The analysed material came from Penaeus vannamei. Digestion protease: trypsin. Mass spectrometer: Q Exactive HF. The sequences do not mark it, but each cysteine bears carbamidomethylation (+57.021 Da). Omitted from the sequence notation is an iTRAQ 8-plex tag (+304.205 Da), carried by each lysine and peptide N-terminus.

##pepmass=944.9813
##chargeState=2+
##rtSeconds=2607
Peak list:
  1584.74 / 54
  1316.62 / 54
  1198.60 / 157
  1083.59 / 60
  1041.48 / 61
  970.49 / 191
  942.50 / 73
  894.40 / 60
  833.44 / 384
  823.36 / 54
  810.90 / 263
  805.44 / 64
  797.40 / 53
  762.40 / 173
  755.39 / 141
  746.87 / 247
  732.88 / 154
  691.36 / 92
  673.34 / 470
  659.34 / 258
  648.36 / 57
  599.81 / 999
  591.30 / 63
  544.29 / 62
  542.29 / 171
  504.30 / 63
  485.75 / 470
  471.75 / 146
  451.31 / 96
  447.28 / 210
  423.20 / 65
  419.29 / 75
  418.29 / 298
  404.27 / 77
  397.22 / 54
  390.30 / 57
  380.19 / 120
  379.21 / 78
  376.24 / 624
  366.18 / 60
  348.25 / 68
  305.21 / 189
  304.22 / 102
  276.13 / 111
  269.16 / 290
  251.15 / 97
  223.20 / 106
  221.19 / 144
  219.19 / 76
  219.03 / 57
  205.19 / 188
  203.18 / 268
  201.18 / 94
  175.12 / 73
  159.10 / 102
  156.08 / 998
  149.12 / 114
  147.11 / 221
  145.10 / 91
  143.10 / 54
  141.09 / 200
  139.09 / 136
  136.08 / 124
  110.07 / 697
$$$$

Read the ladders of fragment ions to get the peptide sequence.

At charge 2+, a precursor m/z of 944.9813 gives a neutral mass of 1887.948 Da.

From a start of water plus a proton (19.018), the y ions read from the C-terminal end:
y1 156.08: +137.06 = H
y2 269.16: +113.08 = L/I
y3 397.22: +128.06 = Q
y4 544.29: +147.07 = F
y5 691.36: +147.07 = F
Last y -> MH+ (whole peptide): 1197.60 = a gap (residues unknown)

b series, N-terminal end first, starting from the mass of a proton (1.007):
b1 376.24: +375.23 = A with the terminal +304.21
b2 447.28: +71.04 = A
b3 504.30: +57.02 = G
b5 648.36: +144.06 = a gap that could be G + S
b6 762.40: +114.04 = N
b7 833.44: +71.04 = A
b8 970.49: +137.05 = H
b9 1083.59: +113.10 = L/I
b10 1198.60: +115.01 = D

Together the steps give AAG{144.06}NAHLDFFQLH, with each open stretch written as its mass. Any L could be I.

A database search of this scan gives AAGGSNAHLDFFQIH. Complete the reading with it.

144.06: GS, 144.053 by calculation
Total: 1887.953 Da calculated, 1887.948 Da from the precursor.

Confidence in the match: 99%
Ion assignments: 156.08 y(1) | 269.16 y(2) | 397.22 y(3) | 544.29 y(4) | 691.36 y(5) | 376.24 b(1) | 447.28 b(2) | 504.30 b(3) | 648.36 b(5) | 762.40 b(6) | 833.44 b(7) | 970.49 b(8) | 485.75 b(8)(2+) | 1083.59 b(9) | 542.29 b(9)(2+) | 1198.60 b(10) | 599.81 b(10)(2+) | 673.34 b(11)(2+) | 746.87 b(12)(2+) | 810.90 b(13)(2+) | 251.15 y(2)-H2O | 379.21 y(3)-H2O | 380.19 y(3)-NH3 | 591.30 b(10)-NH3(2+) | 348.25 a(1) | 419.29 a(2) | 805.44 a(7) | 942.50 a(8) | 276.13 internal-FQ | 366.18 internal-HLD | 423.20 internal-FFQ | 110.07 imm. H